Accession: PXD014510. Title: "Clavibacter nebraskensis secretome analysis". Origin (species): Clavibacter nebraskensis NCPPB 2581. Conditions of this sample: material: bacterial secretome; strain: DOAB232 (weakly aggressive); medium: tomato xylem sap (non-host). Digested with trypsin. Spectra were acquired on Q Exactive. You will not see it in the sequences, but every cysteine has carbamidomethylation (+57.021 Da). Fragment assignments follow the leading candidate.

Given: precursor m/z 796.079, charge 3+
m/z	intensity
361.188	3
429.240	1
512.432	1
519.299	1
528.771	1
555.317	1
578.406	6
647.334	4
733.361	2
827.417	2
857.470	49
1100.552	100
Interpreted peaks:
361.188  b(3)
429.240  y(7)^2
647.334  y(5)
733.361  b(7)
857.470  y(7)
1100.552  y(10)
Shortlist:
* VFNVTGDILNNVGGEPIEITER (60%)
* other (40%)
Precursor neutral mass: 2385.215 Da